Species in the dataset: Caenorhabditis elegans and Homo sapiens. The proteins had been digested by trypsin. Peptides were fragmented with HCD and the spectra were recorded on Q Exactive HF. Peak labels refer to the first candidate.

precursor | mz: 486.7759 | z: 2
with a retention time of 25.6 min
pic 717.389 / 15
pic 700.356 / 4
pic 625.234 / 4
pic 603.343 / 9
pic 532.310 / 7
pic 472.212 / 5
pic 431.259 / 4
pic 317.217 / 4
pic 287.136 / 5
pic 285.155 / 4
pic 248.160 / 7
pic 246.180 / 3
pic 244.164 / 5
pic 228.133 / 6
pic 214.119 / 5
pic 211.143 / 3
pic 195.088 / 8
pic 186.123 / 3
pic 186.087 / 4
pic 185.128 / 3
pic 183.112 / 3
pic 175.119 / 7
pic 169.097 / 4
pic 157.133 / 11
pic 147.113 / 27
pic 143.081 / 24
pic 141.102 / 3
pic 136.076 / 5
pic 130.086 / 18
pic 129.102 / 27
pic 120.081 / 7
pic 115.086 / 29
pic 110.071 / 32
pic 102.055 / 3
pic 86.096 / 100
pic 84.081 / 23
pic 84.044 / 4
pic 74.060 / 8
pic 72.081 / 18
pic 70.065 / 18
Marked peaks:
147.113: y1 +K
246.180: y2 +V
317.217: y3 +A
431.259: y4 +N
532.310: y5 +T
603.343: y6 +A
717.389: y7 +N
143.081: b2 +AA
129.102: y1-H2O
130.086: y1-NH3
700.356: y7-NH3
115.086: a2
157.133: int AL-CO
185.128: int AL
186.087: int NA
228.133: int LN
285.155: int NAV
287.136: int NAT
72.081: imm V
74.060: imm T
84.081: imm K-NH3
86.096: imm L/I
Likeliest peptide: AALNATNAVK
Posterior probability: 99%
Chemical formula: C41H73N13O14; Theoretical neutral mass: 971.5400 Da; Explained intensity: 74%; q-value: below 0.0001; Protein match: Spindle and centriole-associated protein 1 (SPICE1, Q8N0Z3); Protein's organism: Homo sapiens